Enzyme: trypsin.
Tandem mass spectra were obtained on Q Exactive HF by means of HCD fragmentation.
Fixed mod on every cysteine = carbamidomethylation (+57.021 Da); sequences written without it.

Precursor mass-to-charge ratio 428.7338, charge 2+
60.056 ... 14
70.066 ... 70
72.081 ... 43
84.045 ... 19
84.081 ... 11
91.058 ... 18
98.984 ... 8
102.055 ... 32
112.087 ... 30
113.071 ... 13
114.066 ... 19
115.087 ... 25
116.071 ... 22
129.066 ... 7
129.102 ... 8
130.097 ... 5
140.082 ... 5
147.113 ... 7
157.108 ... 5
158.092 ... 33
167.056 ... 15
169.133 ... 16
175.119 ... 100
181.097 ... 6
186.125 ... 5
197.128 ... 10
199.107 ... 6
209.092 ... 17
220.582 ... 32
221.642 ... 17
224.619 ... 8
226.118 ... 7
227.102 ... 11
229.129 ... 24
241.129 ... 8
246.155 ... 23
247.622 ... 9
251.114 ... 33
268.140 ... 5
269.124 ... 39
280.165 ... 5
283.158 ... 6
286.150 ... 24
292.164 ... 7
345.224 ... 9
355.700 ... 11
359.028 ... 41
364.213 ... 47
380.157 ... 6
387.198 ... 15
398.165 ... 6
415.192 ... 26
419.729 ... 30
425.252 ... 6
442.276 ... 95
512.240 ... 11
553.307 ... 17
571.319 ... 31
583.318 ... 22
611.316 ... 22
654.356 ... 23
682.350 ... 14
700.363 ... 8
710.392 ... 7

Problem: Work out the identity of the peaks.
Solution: {"175.119": "y1", "571.319": "y5", "700.363": "y6", "286.150": "b2", "553.307": "b5", "682.350": "b6", "157.108": "y1-18", "158.092": "y1-17", "268.140": "b2-18", "269.124": "b2-17", "654.356": "a6", "419.729": "precursor-18^2+", "70.066": "imm(P)", "72.081": "imm(V)", "84.045": "imm(E-18)", "102.055": "imm(E)", "112.087": "imm(R-17)"}

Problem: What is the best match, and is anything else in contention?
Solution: REPAVER [0.95]

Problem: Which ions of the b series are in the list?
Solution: b2, b5 and b6.